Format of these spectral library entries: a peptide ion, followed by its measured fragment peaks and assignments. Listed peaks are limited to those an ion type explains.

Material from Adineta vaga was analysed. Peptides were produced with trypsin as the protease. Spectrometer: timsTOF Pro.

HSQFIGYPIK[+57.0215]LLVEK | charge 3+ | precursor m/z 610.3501
276.15	13	y2
353.16	16	b3
363.17	5	SQF internal
396.26	13	PIK[+57.0215] internal
412.29	7	IK[+57.0215]L internal
441.29	5	y7-H2O 2+
472.23	5	a4
488.31	7	y4
498.83	71	y8 2+
500.23	30	b4
509.35	6	PIK[+57.0215]L internal
580.36	7	y9 2+
585.32	10	a5
601.39	17	y5
604.68	8	p-NH3 3+
613.31	17	b5
652.32	14	b6-H2O
670.33	100	b6
671.37	8	b11 2+
721.50	12	PIK[+57.0215]LLV internal
727.91	19	b12 2+
786.51	47	y6
805.40	34	a7
816.37	6	b7-NH3
833.40	71	b7
899.58	5	y7
996.64	54	y8
1043.54	11	b9
Certainty: very likely

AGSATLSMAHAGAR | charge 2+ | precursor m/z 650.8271
246.16	6	y2
370.17	8	b5-H2O
374.22	19	y4
400.70	5	y8 2+
494.25	4	y5-NH3
511.27	28	y5
543.28	7	y11 2+
577.79	4	y12-H2O 2+
582.31	31	y6
586.80	5	y12 2+
606.30	5	y13-H2O 2+
713.35	57	y7
782.38	10	y8-H2O
800.38	100	y8
899.44	4	a10
913.47	37	y9
927.44	5	b10
1014.52	36	y10
Certainty: near certain

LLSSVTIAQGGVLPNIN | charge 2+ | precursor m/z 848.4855
212.10	5	PN internal
246.14	4	y2
325.19	21	LPN internal
383.23	8	b4-H2O
439.23	5	y4-H2O
440.22	26	y4-NH3
457.24	100	y4
472.31	6	a5
482.30	8	b5-H2O
500.31	6	b5
553.30	5	y5-NH3
570.33	28	y5
583.35	13	b6-H2O
601.36	12	b6
696.43	23	b7-H2O
714.44	12	b7
767.46	8	b8-H2O
783.44	13	y8
785.48	6	b8
896.51	8	b9-NH3
911.49	5	y9
913.54	12	b9
970.56	5	b10
982.53	13	y10
1098.66	3	a12
1108.65	7	b12-H2O
1109.62	4	b12-NH3
1126.64	14	b12
1239.73	13	b13
Certainty: near certain